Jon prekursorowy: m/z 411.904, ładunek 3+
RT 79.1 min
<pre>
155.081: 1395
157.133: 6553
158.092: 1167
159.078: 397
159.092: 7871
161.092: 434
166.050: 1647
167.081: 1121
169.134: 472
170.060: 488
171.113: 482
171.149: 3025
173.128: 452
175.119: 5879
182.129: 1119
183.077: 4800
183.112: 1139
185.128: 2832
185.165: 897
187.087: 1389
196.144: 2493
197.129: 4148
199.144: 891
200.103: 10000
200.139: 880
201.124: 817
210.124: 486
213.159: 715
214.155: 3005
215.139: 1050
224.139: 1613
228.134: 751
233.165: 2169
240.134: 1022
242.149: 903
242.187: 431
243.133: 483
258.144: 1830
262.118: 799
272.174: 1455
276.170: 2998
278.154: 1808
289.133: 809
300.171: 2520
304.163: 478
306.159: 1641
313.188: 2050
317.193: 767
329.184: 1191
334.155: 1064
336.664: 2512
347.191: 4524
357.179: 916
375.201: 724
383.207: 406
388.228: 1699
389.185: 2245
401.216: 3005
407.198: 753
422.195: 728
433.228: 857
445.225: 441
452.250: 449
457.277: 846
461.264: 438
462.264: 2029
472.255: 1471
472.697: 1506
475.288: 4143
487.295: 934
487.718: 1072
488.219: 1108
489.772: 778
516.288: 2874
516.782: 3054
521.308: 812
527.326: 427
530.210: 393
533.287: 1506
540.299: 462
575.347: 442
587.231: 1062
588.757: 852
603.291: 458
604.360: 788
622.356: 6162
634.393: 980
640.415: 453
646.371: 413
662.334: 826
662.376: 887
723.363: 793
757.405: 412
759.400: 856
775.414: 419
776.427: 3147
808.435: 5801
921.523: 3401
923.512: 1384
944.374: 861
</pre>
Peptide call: LAQLWFKAEK - 99%
PTMs: none
Molecular formula: C60H92N14O14
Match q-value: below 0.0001
Species: Ruegeria pomeroyi
Order not fixed by the main ion series: L1-A2, A8-K10
Peak annotations: 159.092: imm. W; 157.133: a2; 622.356: y5; 808.435: y6; 347.191: y3; 475.288: y4; 921.523: y7; 516.782: y8-NH3++; 516.288: y8-H2O++; 185.128: b2; 313.188: b3; 258.144: y2-H2O; 533.287: int WFKA; 329.184: y3-H2O; 457.277: y4-H2O; 461.264: y7++

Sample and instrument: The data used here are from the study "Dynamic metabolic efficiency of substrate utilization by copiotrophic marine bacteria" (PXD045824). Organisms in this study: Alteromonas macleodii and Ruegeria pomeroyi DSS-3. Enzyme: trypsin. Instrument of acquisition: Orbitrap Fusion.